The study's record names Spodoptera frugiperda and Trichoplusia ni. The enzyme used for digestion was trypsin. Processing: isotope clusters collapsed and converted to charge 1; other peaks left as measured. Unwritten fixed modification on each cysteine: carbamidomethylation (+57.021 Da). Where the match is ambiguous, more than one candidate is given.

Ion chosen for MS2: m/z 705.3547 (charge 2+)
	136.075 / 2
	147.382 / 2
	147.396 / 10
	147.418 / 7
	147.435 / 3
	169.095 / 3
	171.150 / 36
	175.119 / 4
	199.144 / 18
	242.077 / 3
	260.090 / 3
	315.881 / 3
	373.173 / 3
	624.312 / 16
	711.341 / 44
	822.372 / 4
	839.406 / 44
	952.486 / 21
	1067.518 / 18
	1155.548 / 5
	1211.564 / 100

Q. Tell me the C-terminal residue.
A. Arginine (R).

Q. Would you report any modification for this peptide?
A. No, there is none to report.

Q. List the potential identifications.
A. VVGSDLQSGSASFR (almost certain)

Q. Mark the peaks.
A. a2 171.150 | y1 175.119 | b2 199.144 | int(GSD-18) 242.077 | int(GSD) 260.090 | int(GSDL) 373.173 | y6 624.312 | y7 711.341 | y8-17 822.372 | y8 839.406 | y9 952.486 | y10 1067.518 | y12 1211.564

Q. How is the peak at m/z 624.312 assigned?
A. You are looking at y6 at m/z 624.312, which corresponds to the last 6 residues (GSASFR), charge 1+.

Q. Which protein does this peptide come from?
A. Ribosome assembly protein 1 (LOC118273875, A0A9R0EBM1, Spodoptera frugiperda), residues 950 to 963 (shared; other genes: 2).

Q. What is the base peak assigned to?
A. For m/z 1211.564, the assignment is y12: the last 12 residues (GSDLQSGSASFR), charge 1+.